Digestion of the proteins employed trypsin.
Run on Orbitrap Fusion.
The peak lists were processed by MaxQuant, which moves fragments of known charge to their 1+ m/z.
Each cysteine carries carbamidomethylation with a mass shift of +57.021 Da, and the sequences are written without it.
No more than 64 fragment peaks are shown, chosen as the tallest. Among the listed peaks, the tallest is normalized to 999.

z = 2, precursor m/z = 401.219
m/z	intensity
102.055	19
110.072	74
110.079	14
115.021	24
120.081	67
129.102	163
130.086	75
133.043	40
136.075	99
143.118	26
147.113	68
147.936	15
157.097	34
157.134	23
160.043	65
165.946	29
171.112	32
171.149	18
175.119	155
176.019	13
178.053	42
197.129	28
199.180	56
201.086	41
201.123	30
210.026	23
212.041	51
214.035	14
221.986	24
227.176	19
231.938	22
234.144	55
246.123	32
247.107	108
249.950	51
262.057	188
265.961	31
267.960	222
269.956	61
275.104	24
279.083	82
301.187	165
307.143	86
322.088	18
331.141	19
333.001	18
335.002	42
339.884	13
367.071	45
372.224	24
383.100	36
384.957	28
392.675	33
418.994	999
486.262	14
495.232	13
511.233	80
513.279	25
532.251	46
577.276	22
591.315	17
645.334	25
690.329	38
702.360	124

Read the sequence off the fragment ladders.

Neutral mass 800.423 Da (precursor m/z 401.219, 2+).

For the y series, read from the C-terminus and start from water plus a proton (19.018):
y1 147.113: +128.095 = K
y3 301.187: +154.074 = maybe G + P; order not shown
y4 372.224: +71.037 = A
y5 532.251: +160.027 = C(+57.02)
y6 645.334: +113.083 = L/I
y7 702.360: +57.026 = G
From the final y ion to the whole peptide (MH+): 99.07 = V

What the steps support is VGLCA[gap 154.074]K; they leave the rest open. Mass does not tell L from I, so L stands for either.

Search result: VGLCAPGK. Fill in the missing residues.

154.074 = PG (calculated 154.074)
The peptide's calculated mass is 800.421 Da.

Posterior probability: 99%
Explained peaks: a2 (129.102), y1-NH3 (130.086), imm(C(cam)) (133.043), y1 (147.113), b2 (157.097), y3 (301.187), y4 (372.224), y5 (532.251), y6 (645.334), y7 (702.360)